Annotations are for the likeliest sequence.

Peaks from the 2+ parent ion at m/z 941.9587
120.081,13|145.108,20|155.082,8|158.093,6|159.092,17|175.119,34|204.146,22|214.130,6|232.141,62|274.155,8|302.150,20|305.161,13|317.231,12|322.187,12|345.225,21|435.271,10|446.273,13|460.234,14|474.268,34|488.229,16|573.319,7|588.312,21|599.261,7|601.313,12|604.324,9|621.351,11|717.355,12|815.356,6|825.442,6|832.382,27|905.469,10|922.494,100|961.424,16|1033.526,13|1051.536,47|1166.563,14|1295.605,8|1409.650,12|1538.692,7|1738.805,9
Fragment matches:
y1 +R: 175.119
y2 +F: 322.187
y3 +L: 435.271
y4 +W: 621.351
y6 +GF: 825.442
y7 +P: 922.494
y8 +E: 1051.536
y9 +D: 1166.563
y10 +E: 1295.605
y11 +N: 1409.650
y12 +E: 1538.692
b1 +[iTRAQ4plex]-S: 232.141
b2 +L: 345.225
b3 +E: 474.268
b4 +N: 588.312
b5 +E: 717.355
b6 +D: 832.382
b7 +E: 961.424
y1-NH3: 158.093
y2-NH3: 305.161
y4-NH3: 604.324
y7-NH3: 905.469
y8-H2O: 1033.526
b6-NH3: 815.356
a1: 204.146
a2: 317.231
a3: 446.273
int PG: 155.082
int PGF: 302.150
int PGFW: 488.229
int PGFWL: 601.313
imm F: 120.081
imm W: 159.092
intact tag: 145.108
Putative peptide: [iTRAQ4plex]-SLENEDEPGFWLFR - very high
Modifications: an iTRAQ 4-plex tag on the N-terminus; Molecular formula: C84[13C]3H123N20[15N]O26; Calculated mass: 1881.9019 Da; Taxon: Mus musculus; Order taken from the database: G9-F10

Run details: Sample origin: Mus musculus. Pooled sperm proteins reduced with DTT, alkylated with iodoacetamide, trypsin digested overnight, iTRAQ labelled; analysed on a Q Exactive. Digestion of the proteins employed trypsin. Spectra were acquired on Q Exactive.